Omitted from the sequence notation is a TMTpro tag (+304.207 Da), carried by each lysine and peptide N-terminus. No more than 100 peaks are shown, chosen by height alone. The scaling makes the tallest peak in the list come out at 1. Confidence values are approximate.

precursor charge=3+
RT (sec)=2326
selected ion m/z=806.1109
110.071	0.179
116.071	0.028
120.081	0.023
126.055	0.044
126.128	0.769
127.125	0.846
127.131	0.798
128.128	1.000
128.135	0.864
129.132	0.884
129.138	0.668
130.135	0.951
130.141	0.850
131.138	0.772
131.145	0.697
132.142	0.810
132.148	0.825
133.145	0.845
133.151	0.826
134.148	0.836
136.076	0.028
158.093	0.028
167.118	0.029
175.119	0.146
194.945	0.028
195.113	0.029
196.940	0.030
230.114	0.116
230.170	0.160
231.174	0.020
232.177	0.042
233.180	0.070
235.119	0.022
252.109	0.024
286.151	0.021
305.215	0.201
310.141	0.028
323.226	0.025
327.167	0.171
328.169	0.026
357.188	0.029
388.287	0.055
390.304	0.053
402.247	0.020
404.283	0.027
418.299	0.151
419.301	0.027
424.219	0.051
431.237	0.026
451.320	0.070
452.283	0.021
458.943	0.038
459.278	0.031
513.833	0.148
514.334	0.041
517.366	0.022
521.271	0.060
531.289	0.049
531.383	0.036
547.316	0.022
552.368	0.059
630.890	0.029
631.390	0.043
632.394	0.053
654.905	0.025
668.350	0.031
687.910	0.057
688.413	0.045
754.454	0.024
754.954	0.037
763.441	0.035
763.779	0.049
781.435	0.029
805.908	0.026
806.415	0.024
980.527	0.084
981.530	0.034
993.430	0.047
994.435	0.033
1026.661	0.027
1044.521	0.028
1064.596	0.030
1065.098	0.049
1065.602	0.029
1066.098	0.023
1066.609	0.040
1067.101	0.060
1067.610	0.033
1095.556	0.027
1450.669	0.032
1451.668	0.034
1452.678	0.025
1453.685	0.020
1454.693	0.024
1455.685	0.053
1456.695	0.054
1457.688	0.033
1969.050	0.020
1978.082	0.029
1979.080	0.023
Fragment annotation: y1 +R (175.119) | y3 +QQ (431.237) | b1 +L (418.299) | b2 +L (531.383) | b6(2+) (654.905) | b8(2+) +AQ (754.454) | y1-17 (158.093) | y2-17 (286.151) | y9-64 (1044.521) | a1 (390.304) | intact tag (305.215) | tag reporter (126.128) | tag reporter (127.125) | tag reporter (127.131) | tag reporter (128.128) | tag reporter (128.135) | tag reporter (129.132) | tag reporter (129.138) | tag reporter (130.135) | tag reporter (130.141) | tag reporter (131.138) | tag reporter (131.145) | tag reporter (132.142) | tag reporter (132.148) | tag reporter (133.145) | tag reporter (133.151) | tag reporter (134.148) | b1 iso1 (419.301) | b8(2+) iso1 (754.954)
Call: LLTEKDAQIAM[Oxidation]M[Oxidation]QQR
Match confidence: high, 90%
Modifications: oxidation on M11 and oxidation on M12
Formula: C90[13C]14H180N24[15N]4O32S2
Mass error: -0.1 ppm
Explained intensity: 82%
Order not fixed by the main ion series: T3-D6, A7-Q8, I9-M12

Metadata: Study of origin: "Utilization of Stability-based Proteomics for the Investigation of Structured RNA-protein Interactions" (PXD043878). Material from Homo sapiens was analysed. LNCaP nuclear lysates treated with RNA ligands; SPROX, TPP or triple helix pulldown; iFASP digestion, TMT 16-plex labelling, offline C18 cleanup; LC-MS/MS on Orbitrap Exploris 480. The sample: strain: LNCaP; material: nuclear lysate. Protein digestion was performed with trypsin. Run on Orbitrap Exploris 480, fragmented with HCD.